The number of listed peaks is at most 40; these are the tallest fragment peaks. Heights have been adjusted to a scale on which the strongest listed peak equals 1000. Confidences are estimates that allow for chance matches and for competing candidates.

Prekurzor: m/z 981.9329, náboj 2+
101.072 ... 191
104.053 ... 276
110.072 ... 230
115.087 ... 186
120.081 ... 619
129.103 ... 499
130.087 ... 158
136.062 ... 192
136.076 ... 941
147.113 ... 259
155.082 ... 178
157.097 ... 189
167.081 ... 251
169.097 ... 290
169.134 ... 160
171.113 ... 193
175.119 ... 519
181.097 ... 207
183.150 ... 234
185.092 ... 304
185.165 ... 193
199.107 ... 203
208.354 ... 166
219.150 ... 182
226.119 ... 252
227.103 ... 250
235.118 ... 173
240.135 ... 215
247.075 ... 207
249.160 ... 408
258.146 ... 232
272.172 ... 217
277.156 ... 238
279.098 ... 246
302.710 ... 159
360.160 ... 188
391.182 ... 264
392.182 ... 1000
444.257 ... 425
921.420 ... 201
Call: LYDMLDYQDTTNVDEK
Confidence: tentative
Lower-ranked matches: n/a
Observed mass: 1961.851 Da
Assigned peaks:
| m/z | ion |
|---|---|
| 101.07 | imm(Q) |
| 104.05 | imm(M) |
| 129.10 | y1-18 |
| 130.09 | y1-17 |
| 136.08 | imm(Y) |
| 147.11 | y1 |
| 249.16 | a2 |
| 258.15 | y2-18 |
| 277.16 | b2 |
| 360.16 | internal DML |
| 391.18 | y3 |
| 392.18 | b3 |
| 921.42 | y8 |

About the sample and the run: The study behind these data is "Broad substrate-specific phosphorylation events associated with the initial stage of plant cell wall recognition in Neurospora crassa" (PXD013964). The sample was obtained from Neurospora crassa. Sample conditions: strain: FGSC 2489; genotype: wild type; medium: Vogel's salts, pre-grown on 2% sucrose; treatment: glucomannodextrins; dose: 2 mM; time: 2 minute; extract: IMAC phosphopeptide enrichment. Enzymatic digestion was performed using trypsin. Mass spectrometer used: Q Exactive.